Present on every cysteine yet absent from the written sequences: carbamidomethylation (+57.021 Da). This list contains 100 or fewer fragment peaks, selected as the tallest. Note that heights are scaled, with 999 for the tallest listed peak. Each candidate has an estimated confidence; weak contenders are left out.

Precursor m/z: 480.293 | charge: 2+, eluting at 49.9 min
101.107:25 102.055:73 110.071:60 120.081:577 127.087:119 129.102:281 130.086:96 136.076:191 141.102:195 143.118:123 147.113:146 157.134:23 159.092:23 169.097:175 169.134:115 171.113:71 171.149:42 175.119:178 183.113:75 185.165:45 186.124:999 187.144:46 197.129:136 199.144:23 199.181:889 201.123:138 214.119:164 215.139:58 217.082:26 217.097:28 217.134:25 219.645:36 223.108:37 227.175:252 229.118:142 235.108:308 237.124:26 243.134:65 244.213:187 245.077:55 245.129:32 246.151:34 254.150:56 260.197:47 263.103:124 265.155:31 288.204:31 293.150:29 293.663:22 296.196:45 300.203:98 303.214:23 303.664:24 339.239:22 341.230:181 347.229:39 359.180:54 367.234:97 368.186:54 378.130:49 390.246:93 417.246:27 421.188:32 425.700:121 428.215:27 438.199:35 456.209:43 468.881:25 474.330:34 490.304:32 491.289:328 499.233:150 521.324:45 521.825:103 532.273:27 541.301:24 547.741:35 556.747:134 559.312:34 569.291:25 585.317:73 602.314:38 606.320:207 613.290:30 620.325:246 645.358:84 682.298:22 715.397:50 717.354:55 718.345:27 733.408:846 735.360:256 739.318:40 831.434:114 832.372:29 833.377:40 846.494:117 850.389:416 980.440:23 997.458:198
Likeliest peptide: LILEGSSIK
Posterior probability: 0.99
Mods: none | Elemental formula: C43H78N10O14 | Theoretical neutral mass: 958.5699 Da | Intensity explained: 27% | Backbone bonds with an ion: 6 of 8 | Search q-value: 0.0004 | Residues whose order the peaks leave open: E4-S6
Matched peaks: 199.181 (a2), 733.408 (y7), 129.102 (y1-H2O), 227.175 (b2), 620.325 (y6), 147.113 (y1), 846.494 (y8), 130.086 (y1-NH3), 102.055 (immonium E), 715.397 (y7-H2O), 260.197 (y2), 347.229 (y3), 602.314 (y6-H2O), 101.107 (immonium K)
Probable second peptide in the scan: NVLDFDEDTSKR, 3+, precursor 480.23. Ions: 175.119 (y1), 214.119 (b2), 303.214 (y2), 390.246 (y3), 606.320 (y5), 735.360 (y6), 850.389 (y7), 997.458 (y8)

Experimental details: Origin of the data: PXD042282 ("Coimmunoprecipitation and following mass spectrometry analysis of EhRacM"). Material from Entamoeba histolytica HM-1:IMSS was analysed. Sample details: strain: HM-1:IMSS; material: trophozoites; genotype: HA-EhRacM overexpression; treatment: DSP crosslinking; medium: BIS medium; extract: anti-HA co-immunoprecipitation eluate. The proteins were cleaved with trypsin. Measured on Orbitrap Fusion Lumos.